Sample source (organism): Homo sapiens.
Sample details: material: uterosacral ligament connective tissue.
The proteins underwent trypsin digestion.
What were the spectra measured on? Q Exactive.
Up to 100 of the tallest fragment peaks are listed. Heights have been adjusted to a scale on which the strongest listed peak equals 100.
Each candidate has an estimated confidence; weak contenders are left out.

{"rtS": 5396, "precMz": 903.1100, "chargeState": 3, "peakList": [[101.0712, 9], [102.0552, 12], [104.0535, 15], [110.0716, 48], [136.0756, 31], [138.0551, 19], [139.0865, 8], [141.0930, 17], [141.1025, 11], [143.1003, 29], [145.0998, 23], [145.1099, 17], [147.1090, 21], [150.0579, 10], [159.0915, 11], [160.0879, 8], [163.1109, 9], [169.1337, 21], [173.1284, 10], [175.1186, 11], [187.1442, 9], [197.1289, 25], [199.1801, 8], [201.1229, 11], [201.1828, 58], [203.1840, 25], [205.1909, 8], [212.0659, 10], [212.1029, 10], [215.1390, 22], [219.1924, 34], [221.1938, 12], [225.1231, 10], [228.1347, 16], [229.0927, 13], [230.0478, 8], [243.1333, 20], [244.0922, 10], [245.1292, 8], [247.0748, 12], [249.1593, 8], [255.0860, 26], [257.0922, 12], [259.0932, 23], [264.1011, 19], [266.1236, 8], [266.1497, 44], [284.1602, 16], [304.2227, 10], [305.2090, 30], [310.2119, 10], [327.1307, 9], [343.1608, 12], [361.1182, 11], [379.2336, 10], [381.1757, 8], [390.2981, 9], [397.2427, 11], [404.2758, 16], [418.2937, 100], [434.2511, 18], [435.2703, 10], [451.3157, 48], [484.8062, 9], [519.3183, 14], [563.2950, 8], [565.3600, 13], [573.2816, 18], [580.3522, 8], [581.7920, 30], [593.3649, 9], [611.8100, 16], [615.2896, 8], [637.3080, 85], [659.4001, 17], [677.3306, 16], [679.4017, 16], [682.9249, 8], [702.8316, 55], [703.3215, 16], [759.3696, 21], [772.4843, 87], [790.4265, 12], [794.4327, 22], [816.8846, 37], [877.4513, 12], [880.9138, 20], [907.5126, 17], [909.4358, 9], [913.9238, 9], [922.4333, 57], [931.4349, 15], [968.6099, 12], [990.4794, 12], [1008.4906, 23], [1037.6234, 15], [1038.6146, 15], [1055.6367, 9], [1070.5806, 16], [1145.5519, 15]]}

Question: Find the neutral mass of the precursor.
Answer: A neutral mass of 2706.308 Da follows from (m/z − 1.00728) × 3.

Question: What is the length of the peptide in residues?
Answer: The peptide is 20 residues long.

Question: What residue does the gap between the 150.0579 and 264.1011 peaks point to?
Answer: Spacing 114.0432 -> asparagine (N), residue mass 114.0429.

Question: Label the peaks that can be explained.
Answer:
m/z 150.06: y1 +M
m/z 264.10: y2 +N
m/z 434.25: b1 +(itraq8)-E
m/z 563.30: b2 +E
m/z 677.33: b3 +N
m/z 790.43: b4 +L
m/z 877.45: b5 +S
m/z 1008.49: b6 +M
m/z 1145.55: b7 +H
m/z 573.28: b7(2+)
m/z 637.31: b8(2+) +Q
m/z 702.83: b9(2+) +M
m/z 759.37: b10(2+) +L
m/z 816.88: b11(2+) +D
m/z 880.91: b12(2+) +Q
m/z 931.43: b13(2+) +T
m/z 247.07: y2-17
m/z 361.12: y3-17
m/z 990.48: b6-18
m/z 922.43: b13-18(2+)
m/z 101.07: imm. Q
m/z 102.06: imm. E
m/z 104.05: imm. M
m/z 110.07: imm. H
m/z 305.21: cleaved tag

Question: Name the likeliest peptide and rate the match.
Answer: (itraq8)-EENLSMHQMLDQTLLELNNM
Assignment confidence: probable

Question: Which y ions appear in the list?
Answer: y1 and y2.

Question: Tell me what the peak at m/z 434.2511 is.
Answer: At m/z 434.2511 the ion is b1, which denotes the first residue (E), charge 1+.

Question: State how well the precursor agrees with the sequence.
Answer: Using the theoretical m/z of 903.1063, one obtains an error of +4.1 ppm.

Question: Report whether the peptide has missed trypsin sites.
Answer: None present.